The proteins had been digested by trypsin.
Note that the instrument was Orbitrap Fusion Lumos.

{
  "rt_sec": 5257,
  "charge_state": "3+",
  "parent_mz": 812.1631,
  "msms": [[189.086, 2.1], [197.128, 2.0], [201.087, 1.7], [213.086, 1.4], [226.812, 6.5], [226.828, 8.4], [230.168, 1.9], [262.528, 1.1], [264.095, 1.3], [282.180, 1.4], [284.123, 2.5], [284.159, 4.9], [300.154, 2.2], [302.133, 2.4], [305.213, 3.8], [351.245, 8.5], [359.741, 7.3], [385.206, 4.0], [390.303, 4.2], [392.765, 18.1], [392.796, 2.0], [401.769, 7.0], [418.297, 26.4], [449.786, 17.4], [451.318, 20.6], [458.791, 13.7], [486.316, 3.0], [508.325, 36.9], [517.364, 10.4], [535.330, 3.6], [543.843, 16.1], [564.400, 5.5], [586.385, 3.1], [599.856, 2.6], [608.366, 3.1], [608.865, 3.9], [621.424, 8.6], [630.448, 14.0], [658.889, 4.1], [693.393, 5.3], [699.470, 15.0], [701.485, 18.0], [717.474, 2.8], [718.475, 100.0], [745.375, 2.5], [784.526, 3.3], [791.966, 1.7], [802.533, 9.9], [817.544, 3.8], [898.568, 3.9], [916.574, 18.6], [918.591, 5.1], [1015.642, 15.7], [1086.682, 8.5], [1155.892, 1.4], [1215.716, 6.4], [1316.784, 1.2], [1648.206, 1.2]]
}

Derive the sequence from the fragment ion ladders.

Given a precursor m/z of 812.1631 and a charge of 3+, the neutral mass equals 2433.467 Da.

y series | from C-terminus | start H2O + H+ (19.018):
y1 451.318: +432.300 = K(+304.21)
y2 564.400: +113.082 = L/I
y3 621.424: +57.024 = G
y4 718.475: +97.051 = P
y5 817.544: +99.069 = V
y6 918.591: +101.047 = T
Mass difference, last y ion to MH+: 1515.88 = a gap of unknown composition

b series, reading in from the N-terminus, initial value a proton (1.007):
b1 418.297: +417.290 = L/I with the terminal +304.21
b2 517.364: +99.067 = V
b3 630.448: +113.084 = L/I
b4 701.485: +71.037 = A
b5 802.533: +101.048 = T
b6 916.574: +114.041 = N
b7 1015.642: +99.068 = V
b8 1086.682: +71.040 = A
b9 1215.716: +129.034 = E

From b 1215.716, y 918.591 and the neutral mass: 301.18 = a gap of unknown composition

Together the steps give [+304.2071]-LVLATNVAE<gap 301.18>TVPGLK[+304.2071], with each open stretch written as its mass. L = Leu or Ile.

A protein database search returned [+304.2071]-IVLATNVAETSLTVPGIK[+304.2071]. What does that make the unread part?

301.18 Da is TSL, whose residues add up to 301.164.
Calculated mass 2433.470 Da; observed 2433.467 Da.

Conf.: 99%
Peak annotations: 451.32 = y1 +K[+304.2071], 564.40 = y2 +I, 621.42 = y3 +G, 718.48 = y4 +P, 359.74 = y4^2, 817.54 = y5 +V, 918.59 = y6 +T, 418.30 = b1 +[+304.2071]-I, 517.36 = b2 +V, 630.45 = b3 +L, 701.49 = b4 +A, 802.53 = b5 +T, 916.57 = b6 +N, 1015.64 = b7 +V, 1086.68 = b8 +A, 1215.72 = b9 +E, 784.53 = b5-H2O, 898.57 = b6-H2O, 390.30 = a1, 189.09 = int. TS, 197.13 = int. VP, 201.09 = int. AE, 284.12 = int. AET-H2O, 300.15 = int. VAE, 302.13 = int. AET, 305.21 = intact tag